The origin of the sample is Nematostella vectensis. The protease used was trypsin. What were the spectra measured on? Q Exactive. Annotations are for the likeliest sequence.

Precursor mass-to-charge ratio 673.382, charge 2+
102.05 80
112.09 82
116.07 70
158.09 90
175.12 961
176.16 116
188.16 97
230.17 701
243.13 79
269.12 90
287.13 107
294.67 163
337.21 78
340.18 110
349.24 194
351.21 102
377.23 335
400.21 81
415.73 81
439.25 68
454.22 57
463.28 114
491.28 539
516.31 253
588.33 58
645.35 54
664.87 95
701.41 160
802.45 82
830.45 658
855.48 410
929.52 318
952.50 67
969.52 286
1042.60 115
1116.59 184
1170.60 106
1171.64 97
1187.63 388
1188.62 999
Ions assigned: {"y1+": 175.12, "y4+": 516.31, "y5+": 645.35, "y7+": 855.48, "y8+": 969.52, "b1+": 377.23, "b2+": 491.28, "b3+": 588.33, "b4+": 701.41, "b5+": 830.45, "b6+": 929.52, "b7+": 1042.60, "b8+": 1171.64, "y1-NH3+": 158.09, "y2-NH3+": 287.13, "y3-NH3+": 400.21, "y8-NH3+": 952.50, "a1+": 349.24, "a2+": 463.28, "a5+": 802.45, "parent-NH3++": 664.87, "internal LE": 243.13, "internal PLE": 340.18, "internal PLEV": 439.25, "internal NPLE": 454.22, "imm(E)": 102.05, "imm(R-NH3)": 112.09, "cleaved tag": 230.17}
Putative peptide: [+229.1629]-FNPLEVLER (high, 99%)
Mods: a TMT 6/10/11-plex tag on the N-terminus
Calculated mass: 1344.7604 Da
Backbone bonds with an ion: 8 of 8
Neutral mass: 1344.749 Da